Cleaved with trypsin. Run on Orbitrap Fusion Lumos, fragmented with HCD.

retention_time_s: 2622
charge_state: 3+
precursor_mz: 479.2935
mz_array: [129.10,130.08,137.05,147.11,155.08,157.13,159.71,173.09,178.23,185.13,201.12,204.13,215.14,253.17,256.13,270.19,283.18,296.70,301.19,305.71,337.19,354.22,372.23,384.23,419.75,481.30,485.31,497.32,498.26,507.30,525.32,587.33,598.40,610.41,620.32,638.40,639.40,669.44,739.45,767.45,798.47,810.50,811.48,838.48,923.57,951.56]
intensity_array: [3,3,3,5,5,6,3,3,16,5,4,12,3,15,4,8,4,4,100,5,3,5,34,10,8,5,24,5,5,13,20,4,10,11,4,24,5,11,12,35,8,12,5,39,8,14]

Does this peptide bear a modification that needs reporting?
No.

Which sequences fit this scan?
LRPGTLEALLAPGK
How sure: confident

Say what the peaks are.
129.10 (y1-H2O), 130.08 (y1-NH3), 147.11 (y1), 155.08 (int. PG), 157.13 (int. AL-CO), 185.13 (int. AL), 204.13 (y2), 215.14 (int. TL), 253.17 (b2-NH3), 256.13 (int. PGT), 270.19 (b2), 301.19 (y3), 372.23 (y4), 384.23 (b7++), 419.75 (b8++), 485.31 (y5), 497.32 (a5), 507.30 (b5-H2O), 525.32 (b5), 598.40 (y6), 610.41 (a6), 638.40 (b6), 669.44 (y7), 739.45 (a7), 767.45 (b7), 798.47 (y8), 838.48 (b8), 923.57 (a9), 951.56 (b9)

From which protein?
Uncharacterized protein (I4F81_001984, A0ACC3BN86, Pyropia yezoensis), residues 101 to 114.

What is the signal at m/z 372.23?
m/z 372.23, ion y4, the last 4 residues (APGK), charge 1+.